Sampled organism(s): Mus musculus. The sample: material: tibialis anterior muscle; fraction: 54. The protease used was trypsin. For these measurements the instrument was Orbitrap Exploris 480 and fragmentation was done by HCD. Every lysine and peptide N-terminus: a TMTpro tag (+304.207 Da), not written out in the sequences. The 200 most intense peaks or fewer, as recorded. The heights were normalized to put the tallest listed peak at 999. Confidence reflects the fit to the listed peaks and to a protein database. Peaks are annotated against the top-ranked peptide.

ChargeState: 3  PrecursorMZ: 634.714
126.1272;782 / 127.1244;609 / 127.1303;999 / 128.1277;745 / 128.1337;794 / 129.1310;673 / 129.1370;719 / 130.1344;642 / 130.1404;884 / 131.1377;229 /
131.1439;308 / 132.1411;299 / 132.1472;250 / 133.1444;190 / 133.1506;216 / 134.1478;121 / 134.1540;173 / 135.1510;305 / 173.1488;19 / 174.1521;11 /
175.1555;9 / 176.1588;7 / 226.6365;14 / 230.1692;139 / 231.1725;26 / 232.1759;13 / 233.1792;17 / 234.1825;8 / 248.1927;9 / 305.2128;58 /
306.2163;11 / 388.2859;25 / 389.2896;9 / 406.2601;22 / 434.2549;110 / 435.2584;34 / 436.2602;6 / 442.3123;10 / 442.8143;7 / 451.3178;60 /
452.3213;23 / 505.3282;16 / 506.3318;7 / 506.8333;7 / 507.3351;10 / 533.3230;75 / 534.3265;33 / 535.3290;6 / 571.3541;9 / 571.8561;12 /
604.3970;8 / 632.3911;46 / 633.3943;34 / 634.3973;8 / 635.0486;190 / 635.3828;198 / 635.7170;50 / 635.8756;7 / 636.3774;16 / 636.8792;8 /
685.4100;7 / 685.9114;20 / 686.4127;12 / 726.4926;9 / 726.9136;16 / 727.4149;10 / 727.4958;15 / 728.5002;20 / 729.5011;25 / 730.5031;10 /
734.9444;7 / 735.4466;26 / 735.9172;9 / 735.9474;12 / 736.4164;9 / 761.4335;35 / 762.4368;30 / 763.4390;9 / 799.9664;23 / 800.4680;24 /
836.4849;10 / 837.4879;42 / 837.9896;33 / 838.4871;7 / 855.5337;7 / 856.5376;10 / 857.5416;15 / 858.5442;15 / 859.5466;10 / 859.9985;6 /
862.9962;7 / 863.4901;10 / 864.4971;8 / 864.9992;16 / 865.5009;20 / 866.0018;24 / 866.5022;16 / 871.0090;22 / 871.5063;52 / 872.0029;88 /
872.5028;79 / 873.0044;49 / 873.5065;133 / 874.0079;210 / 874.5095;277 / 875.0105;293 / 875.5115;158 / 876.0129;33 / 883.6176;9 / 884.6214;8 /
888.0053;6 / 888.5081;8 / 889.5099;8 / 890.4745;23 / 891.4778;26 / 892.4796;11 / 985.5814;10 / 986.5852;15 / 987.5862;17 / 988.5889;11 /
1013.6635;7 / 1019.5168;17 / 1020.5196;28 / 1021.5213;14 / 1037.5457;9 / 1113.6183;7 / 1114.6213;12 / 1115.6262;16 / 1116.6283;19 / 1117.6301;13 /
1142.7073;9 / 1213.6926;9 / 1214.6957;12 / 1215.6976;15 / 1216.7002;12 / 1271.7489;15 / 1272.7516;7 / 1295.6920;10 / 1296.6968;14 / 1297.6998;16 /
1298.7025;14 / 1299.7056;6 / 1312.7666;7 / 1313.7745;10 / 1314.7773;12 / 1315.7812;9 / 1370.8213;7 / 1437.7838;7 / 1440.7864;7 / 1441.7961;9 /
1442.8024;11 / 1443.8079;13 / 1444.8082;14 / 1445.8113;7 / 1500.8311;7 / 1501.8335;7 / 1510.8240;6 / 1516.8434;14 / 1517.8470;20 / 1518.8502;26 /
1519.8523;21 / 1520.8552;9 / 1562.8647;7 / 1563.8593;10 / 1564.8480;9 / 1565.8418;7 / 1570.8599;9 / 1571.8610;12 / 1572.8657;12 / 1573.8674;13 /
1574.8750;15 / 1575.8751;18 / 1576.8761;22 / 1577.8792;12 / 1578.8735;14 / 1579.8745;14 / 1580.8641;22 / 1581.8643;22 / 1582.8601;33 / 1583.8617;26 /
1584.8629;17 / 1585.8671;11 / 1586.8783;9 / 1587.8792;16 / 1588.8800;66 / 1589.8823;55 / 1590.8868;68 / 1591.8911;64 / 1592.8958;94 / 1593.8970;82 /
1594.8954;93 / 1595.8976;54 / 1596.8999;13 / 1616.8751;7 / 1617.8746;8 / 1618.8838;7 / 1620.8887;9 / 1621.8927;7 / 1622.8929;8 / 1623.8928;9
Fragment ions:
y1 +K: 451.3178
y2 +K: 883.6176
y2++: 442.3123
y4++ +EE: 571.3541
y6++ +VE: 685.4100
y7++ +V: 734.9444
b1 +E: 434.2549
b2 +V: 533.3230
b3 +V: 632.3911
b4 +E: 761.4335
b5 +E: 890.4745
b6 +E: 1019.5168
a1: 406.2601
a2: 505.3282
a3: 604.3970
whole tag: 305.2128
reporter: 126.1272
reporter: 127.1244
reporter: 127.1303
reporter: 128.1277
reporter: 128.1337
reporter: 129.1310
reporter: 129.1370
reporter: 130.1344
reporter: 130.1404
reporter: 131.1377
reporter: 131.1439
reporter: 132.1411
reporter: 132.1472
reporter: 133.1444
reporter: 133.1506
reporter: 134.1478
reporter: 134.1540
reporter: 135.1510
whole tag isotope: 306.2163
b1 isotope: 435.2584
b1 2nd isotope: 436.2602
y2++ isotope: 442.8143
y1 isotope: 452.3213
a2 isotope: 506.3318
b2 isotope: 534.3265
b2 2nd isotope: 535.3290
y4++ isotope: 571.8561
b3 isotope: 633.3943
b3 2nd isotope: 634.3973
b4 isotope: 762.4368
b4 2nd isotope: 763.4390
y2 isotope: 884.6214
b5 isotope: 891.4778
b5 2nd isotope: 892.4796
Peptide: EVVEEEKK
How sure: 99%
Modifications: only the fixed ones
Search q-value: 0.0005
Protein: Myosin-binding protein C, fast-type (Mybpc2, Q5XKE0)
Location: 188-195
Precursor neutral mass: 1901.120 Da